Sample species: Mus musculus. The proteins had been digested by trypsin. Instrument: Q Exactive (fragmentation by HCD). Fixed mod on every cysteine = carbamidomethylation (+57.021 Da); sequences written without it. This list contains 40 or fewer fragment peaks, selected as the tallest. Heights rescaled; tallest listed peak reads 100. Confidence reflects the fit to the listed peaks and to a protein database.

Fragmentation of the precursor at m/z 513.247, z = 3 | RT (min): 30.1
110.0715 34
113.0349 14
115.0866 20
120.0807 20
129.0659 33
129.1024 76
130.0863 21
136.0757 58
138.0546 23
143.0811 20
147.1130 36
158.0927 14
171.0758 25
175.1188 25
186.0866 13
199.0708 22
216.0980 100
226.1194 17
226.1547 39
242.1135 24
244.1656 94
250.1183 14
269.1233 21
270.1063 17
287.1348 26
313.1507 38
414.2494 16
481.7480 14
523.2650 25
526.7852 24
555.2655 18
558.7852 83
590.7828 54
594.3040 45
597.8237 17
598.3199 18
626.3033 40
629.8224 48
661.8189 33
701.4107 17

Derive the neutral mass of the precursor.
The neutral mass is 1536.719 Da, from (m/z − 1.00728) × 3.

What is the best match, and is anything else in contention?
TNAAAM[+15.9949]NM[+15.9949]GRPFPK
P(correct): 99%

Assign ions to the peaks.
  115.09 internal-AA-CO
  120.08 immonium F
  129.10 y1-H2O
  130.09 y1-NH3
  143.08 internal-AA
  147.11 y1
  158.09 internal-NA-CO
  186.09 internal-NA
  199.07 b2-NH3
  216.10 b2
  226.15 y2-H2O
  244.17 y2
  269.12 b3-H2O
  270.11 b3-NH3
  287.13 b3
  481.75 y8^2
  523.27 y9-CH4SO^2
  555.27 y9^2
  558.79 y10-CH4SO^2
  590.78 y10^2
  594.30 y11-CH4SO^2
  626.30 y11^2
  629.82 y12-CH4SO^2
  661.82 y12^2
  701.41 y6